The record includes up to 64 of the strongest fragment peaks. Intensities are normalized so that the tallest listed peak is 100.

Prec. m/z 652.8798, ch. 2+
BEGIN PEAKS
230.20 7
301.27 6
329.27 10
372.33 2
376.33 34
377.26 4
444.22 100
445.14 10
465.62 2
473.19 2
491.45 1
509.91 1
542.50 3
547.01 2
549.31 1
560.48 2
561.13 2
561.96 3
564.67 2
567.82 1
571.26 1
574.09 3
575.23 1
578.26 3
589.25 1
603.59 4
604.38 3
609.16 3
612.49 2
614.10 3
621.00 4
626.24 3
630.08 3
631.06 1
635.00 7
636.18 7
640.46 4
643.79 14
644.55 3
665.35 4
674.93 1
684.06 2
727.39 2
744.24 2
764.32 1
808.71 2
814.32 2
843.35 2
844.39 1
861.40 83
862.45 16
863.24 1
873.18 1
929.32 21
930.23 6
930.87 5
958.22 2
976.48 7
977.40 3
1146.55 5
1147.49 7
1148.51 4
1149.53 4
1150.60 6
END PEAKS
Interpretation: (+229.16)-VDPVSSDK(+229.16), 0.99
Modified residues: a TMT 6/10/11-plex tag on the N-terminus and a TMT 6/10/11-plex tag on K8 | Elemental formula: C51[13C]8H99N11[15N]2O19 | Calculated mass: 1303.7389 Da | Precursor mass error: +4.7 ppm | Share of listed intensity explained: 72% | Backbone bonds with an ion: 5 of 7 | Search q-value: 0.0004 | Protein's organism: Homo sapiens | Observed mass: 1303.745 Da
Labelled peaks:
BEGIN PEAKS
230.20 7 (unknown)
301.27 6 (a1)
329.27 10 (b1)
372.33 2 (unknown)
376.33 34 (y1)
377.26 4 (y1 isotope)
444.22 100 (b2)
445.14 10 (b2 isotope)
465.62 2 (unknown)
473.19 2 (unknown)
491.45 1 (unknown)
509.91 1 (unknown)
542.50 3 (unknown)
547.01 2 (unknown)
549.31 1 (unknown)
560.48 2 (unknown)
561.13 2 (unknown)
561.96 3 (unknown)
564.67 2 (unknown)
567.82 1 (unknown)
571.26 1 (unknown)
574.09 3 (unknown)
575.23 1 (unknown)
578.26 3 (y3)
589.25 1 (unknown)
603.59 4 (unknown)
604.38 3 (unknown)
609.16 3 (unknown)
612.49 2 (unknown)
614.10 3 (unknown)
621.00 4 (unknown)
626.24 3 (unknown)
630.08 3 (unknown)
631.06 1 (unknown)
635.00 7 (unknown)
636.18 7 (unknown)
640.46 4 (b4)
643.79 14 (precursor-H2O^2+)
644.55 3 (unknown)
665.35 4 (y4)
674.93 1 (unknown)
684.06 2 (unknown)
727.39 2 (unknown)
744.24 2 (unknown)
764.32 1 (unknown)
808.71 2 (unknown)
814.32 2 (unknown)
843.35 2 (unknown)
844.39 1 (unknown)
861.40 83 (y6)
862.45 16 (y6 isotope)
863.24 1 (unknown)
873.18 1 (unknown)
929.32 21 (b7)
930.23 6 (b7 isotope)
930.87 5 (unknown)
958.22 2 (unknown)
976.48 7 (y7)
977.40 3 (y7 isotope)
1146.55 5 (unknown)
1147.49 7 (unknown)
1148.51 4 (unknown)
1149.53 4 (unknown)
1150.60 6 (unknown)
END PEAKS

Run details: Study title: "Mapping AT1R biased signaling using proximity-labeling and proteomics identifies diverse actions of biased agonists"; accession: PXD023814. Species of origin: Homo sapiens. Conditions of this sample: material: cells (streptavidin-enriched proximity-labeled proteins); genotype: doxycycline-inducible AT1R-APEX overexpression; extract: biotin-streptavidin enrichment; method: TMT multiplexed labeling, Orbitrap. Protease: trypsin. MS/MS fragmentation: CID. Fragment m/z values are accurate only to about 0.5.